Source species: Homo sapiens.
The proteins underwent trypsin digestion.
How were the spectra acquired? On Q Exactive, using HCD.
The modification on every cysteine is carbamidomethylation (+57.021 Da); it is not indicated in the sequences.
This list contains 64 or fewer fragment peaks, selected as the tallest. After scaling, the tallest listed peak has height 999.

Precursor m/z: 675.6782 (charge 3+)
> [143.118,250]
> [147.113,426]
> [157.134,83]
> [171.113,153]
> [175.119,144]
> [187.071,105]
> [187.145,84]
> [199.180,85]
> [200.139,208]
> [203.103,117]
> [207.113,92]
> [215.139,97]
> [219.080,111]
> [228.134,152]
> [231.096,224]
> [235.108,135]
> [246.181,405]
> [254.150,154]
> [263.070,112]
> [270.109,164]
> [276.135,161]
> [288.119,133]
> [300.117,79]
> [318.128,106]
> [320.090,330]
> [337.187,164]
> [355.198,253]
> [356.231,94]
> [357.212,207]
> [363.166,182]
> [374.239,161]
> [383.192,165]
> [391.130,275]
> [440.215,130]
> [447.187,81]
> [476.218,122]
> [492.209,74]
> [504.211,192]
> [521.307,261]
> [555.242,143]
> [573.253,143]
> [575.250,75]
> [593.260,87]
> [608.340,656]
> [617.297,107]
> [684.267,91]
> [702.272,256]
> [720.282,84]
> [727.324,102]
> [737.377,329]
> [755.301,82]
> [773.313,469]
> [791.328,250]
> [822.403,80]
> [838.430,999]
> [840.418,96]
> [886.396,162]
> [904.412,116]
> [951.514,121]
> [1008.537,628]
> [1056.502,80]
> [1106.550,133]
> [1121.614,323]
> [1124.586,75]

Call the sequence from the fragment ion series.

The precursor is at m/z 675.6782, its charge is 3+, and its neutral mass is 2024.013 Da.

y series, C-terminal end first, starting from the mass of water plus a proton (19.018):
y1 147.113: +128.095 = K
y2 246.181: +99.068 = V
y3 374.239: +128.058 = Q
y4 521.307: +147.068 = F
y5 608.340: +87.033 = S
y6 737.377: +129.037 = E
y7 838.430: +101.053 = T
y8 951.514: +113.084 = L/I
y9 1008.537: +57.023 = G
y10 1121.614: +113.077 = L/I
MH+ minus the last y ion: 903.41 = unidentified residues

Beginning at a proton (1.007), read the b ions from the N-terminus:
b ion 187.071: +186.064 = a gap that may be W, or A + D, or E + G (this step gives no order)
b ion 288.119: +101.048 = T
b ion 573.253: +285.134 = a gap that may be E + R, or V + W (this step gives no order)
b ion 720.282: +147.029 = M(+15.99)
b ion 791.328: +71.046 = A
b ion 904.412: +113.084 = L/I

From these steps alone: {186.064}T{285.134}M[Oxidation]ALLGLTESFQVK. Mass does not tell L from I, so L stands for either.

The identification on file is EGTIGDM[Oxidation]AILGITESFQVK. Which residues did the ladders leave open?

The gap of 186.064 is EG, calculated 186.064.
The gap of 285.134 is IGD, calculated 285.132.
Peptide mass: 2024.014 Da (calculated).

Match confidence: 99%
Ion assignments: 143.118 (int IG-CO), 147.113 (y1), 171.113 (int IG), 187.071 (b2), 187.145 (int TI-CO), 200.139 (int QV-CO), 203.103 (int TE-CO), 207.113 (int SF-CO), 215.139 (int TI), 219.080 (int M[Oxidation]A), 228.134 (int QV), 231.096 (int TE), 235.108 (int SF), 246.181 (y2), 263.070 (int DM[Oxidation]), 270.109 (b3-H2O), 276.135 (int FQ), 288.119 (b3), 300.117 (int TES-H2O), 318.128 (int TES), 320.090 (int GDM[Oxidation]), 356.231 (y3-H2O), 357.212 (y3-NH3), 363.166 (int SFQ), 374.239 (y3), 383.192 (b4-H2O), 391.130 (int GDM[Oxidation]A), 440.215 (b5-H2O), 447.187 (int DM[Oxidation]AI), 492.209 (int ESFQ), 521.307 (y4), 555.242 (b6-H2O), 573.253 (b6), 608.340 (y5), 702.272 (b7-H2O), 720.282 (b7), 727.324 (b8-CH4SO), 737.377 (y6), 773.313 (b8-H2O), 791.328 (b8), 838.430 (y7), 886.396 (b9-H2O), 904.412 (b9), 951.514 (y8), 1008.537 (y9), 1056.502 (b11-H2O), 1121.614 (y10)